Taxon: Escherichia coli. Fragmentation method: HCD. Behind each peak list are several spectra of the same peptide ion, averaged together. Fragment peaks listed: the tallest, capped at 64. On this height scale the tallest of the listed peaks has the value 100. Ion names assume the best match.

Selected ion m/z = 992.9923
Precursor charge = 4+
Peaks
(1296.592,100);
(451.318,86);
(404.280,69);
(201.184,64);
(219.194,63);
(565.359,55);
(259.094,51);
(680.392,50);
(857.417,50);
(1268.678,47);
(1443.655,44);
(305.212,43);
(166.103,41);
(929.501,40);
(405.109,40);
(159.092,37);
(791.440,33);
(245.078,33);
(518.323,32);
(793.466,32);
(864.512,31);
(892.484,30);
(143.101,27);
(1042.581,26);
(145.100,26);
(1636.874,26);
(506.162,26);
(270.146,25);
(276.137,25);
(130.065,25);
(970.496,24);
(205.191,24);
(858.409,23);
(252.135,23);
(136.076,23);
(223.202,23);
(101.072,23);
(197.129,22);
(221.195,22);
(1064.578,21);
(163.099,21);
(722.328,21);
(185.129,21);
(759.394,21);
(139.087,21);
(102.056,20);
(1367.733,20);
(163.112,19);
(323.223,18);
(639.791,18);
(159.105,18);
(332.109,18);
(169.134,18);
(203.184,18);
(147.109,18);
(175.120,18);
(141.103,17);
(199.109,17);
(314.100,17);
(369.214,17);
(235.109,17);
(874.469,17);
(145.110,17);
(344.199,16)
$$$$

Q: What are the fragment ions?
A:
m/z 451.318: y1 +K(itraq8)
m/z 565.359: y2 +N
m/z 680.392: y3 +N(deam)
m/z 793.466: y4 +L
m/z 864.512: y5 +A
m/z 1064.578: y7 +AE
m/z 1268.678: y9 +GF
m/z 1367.733: y10 +V
m/z 1636.874: y13 +PTA
m/z 404.280: b1 +(itraq8)-V
m/z 518.323: b2 +N
m/z 791.440: b4 +SW
m/z 892.484: b5 +T
m/z 1296.592: b8 +C(cam)ED
m/z 1443.655: b9 +F
m/z 874.469: b5-H2O
m/z 252.135: int. PTA-H2O
m/z 270.146: int. PTA
m/z 276.137: int. GFA
m/z 314.100: int. DES-H2O
m/z 332.109: int. DES
m/z 369.214: int. PTAV
m/z 405.109: int. C(cam)ED
m/z 506.162: int. TC(cam)ED
m/z 101.072: immonium Q
m/z 102.056: immonium E
m/z 159.092: immonium W
m/z 305.212: whole tag

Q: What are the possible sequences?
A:
1. (itraq8)-VNSWTC(cam)EDFLAVDESFQPTAVGFAEALN(deam)NK(itraq8), probability 95%

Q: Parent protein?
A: Acid stress chaperone HdeA (hdeA, P0AES9), residues 34 to 63.

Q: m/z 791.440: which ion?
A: The signal at m/z 791.440 is annotated b4: the first 4 residues (VNSW), charge 1+.

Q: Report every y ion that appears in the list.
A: y1, y2, y3, y4, y5, y7, y9, y10 and y13.